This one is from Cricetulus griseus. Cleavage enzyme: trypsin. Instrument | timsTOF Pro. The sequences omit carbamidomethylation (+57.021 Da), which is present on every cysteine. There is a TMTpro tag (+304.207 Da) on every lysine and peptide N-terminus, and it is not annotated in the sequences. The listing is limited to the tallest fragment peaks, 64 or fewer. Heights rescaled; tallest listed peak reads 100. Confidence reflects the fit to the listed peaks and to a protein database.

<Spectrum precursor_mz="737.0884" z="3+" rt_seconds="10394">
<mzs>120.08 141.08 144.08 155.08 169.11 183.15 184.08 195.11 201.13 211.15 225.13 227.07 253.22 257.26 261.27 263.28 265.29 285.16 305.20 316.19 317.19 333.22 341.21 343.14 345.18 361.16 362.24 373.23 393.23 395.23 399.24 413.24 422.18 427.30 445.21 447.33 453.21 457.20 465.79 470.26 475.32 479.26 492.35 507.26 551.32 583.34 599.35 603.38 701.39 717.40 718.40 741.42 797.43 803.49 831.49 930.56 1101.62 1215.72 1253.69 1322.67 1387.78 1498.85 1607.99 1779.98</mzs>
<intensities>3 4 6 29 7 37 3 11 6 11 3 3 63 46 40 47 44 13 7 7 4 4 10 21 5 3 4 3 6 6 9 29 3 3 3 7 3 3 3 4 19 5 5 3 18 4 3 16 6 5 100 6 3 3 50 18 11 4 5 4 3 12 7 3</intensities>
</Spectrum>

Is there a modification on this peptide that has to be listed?
No modification to report.

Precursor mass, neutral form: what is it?
2208.243 Da [(m/z − 1.00728) × 3].

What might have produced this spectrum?
GLQDLVNGLGNLQLGPPLS, probability 99%

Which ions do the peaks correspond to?
718.40,b4
831.49,b5
413.24,y4
475.32,b2
930.56,b6
603.38,b3
285.16,internal-NGL
1498.85,b12
1101.62,b8
447.33,a2
316.19,y3
701.39,b4-17
395.23,y4-18
201.13,y2-18
1253.69,b10-18
583.34,y6
470.26,y5
362.24,b1
1779.98,b15-17
803.49,a5

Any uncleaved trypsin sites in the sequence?
No missed sites.

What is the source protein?
single-stranded DNA cytosine deaminase (Apobec3b, G3I2J2), residues 395 to 413.